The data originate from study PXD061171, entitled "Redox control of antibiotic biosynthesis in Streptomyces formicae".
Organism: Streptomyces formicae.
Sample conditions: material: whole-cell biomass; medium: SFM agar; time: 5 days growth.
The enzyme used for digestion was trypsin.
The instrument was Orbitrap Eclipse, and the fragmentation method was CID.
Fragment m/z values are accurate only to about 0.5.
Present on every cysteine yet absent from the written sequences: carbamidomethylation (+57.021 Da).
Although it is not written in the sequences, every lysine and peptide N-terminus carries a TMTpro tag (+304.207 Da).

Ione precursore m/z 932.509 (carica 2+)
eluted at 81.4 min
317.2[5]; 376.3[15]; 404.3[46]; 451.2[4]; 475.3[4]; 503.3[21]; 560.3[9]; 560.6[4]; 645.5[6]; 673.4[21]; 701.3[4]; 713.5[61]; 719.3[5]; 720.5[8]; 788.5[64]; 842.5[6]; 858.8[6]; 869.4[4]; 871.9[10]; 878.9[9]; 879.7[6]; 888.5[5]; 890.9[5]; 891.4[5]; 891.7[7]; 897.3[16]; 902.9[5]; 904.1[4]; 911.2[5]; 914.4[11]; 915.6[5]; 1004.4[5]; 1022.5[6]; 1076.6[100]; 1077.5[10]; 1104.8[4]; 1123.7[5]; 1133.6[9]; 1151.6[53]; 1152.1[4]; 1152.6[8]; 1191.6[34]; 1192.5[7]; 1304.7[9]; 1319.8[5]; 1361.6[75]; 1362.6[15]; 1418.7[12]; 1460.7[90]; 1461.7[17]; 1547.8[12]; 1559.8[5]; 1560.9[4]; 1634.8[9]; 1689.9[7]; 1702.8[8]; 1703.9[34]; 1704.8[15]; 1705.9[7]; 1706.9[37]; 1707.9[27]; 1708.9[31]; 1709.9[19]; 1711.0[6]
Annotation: 317.2 y3; 376.3 a1; 404.3 b1; 475.3 a2; 503.3 b2; 560.3 b3; 645.5 a4; 673.4 b4; 713.5 y7; 788.5 b5; 842.5 y8; 1004.4 b7-H2O; 1022.5 b7; 1076.6 y10; 1077.5 y10 iso1; 1133.6 b8-H2O; 1151.6 b8; 1191.6 y11; 1192.5 y11 iso1; 1304.7 y12; 1319.8 b10; 1361.6 y13; 1362.6 y13 iso1; 1418.7 b11; 1460.7 y14; 1461.7 y14 iso1; 1547.8 b12; 1689.9 b14
Putative IDs: {"VVGLDFSEPAVEAAR": "almost certain"}
Elemental formula: C77[13C]7H135N19[15N]2O26
Observed mass: 1863.003 Da